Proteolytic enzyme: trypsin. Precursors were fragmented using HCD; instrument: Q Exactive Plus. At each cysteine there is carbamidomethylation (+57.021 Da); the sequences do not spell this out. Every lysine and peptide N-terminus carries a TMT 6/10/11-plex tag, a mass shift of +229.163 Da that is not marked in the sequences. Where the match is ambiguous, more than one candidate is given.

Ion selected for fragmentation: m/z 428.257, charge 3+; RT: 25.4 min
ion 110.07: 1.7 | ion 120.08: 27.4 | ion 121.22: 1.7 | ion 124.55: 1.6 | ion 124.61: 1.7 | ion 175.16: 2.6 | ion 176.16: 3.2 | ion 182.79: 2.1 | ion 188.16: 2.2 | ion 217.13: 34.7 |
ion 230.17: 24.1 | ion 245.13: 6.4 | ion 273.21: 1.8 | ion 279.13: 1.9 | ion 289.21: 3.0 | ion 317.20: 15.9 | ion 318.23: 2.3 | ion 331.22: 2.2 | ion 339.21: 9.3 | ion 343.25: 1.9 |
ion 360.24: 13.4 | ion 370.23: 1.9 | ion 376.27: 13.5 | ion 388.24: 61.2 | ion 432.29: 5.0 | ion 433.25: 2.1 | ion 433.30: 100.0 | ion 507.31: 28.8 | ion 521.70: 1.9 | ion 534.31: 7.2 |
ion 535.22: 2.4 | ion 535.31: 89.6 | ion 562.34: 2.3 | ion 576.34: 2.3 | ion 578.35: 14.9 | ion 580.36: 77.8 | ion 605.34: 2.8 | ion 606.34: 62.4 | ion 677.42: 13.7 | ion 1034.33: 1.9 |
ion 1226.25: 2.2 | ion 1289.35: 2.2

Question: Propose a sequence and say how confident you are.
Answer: SAFAPFGK
Confidence: 99%

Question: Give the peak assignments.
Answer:
120.08: immonium F
217.13: int. PF-CO
230.17: whole tag
245.13: int. PF
289.21: a1
317.20: b1
339.21: y4++
360.24: a2
370.23: b2-H2O
376.27: y1
388.24: b2
433.30: y2
507.31: a3
535.31: b3
578.35: a4
580.36: y3
606.34: b4
677.42: y4

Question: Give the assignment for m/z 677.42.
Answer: The peak at m/z 677.42 is the ion y4, which here means the last 4 residues (PFGK), charge 1+.

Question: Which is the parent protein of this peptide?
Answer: Nucleolysin TIAR (TIAL1, A0A8V0X982), residues 131 to 138 (shared; other genes: 1).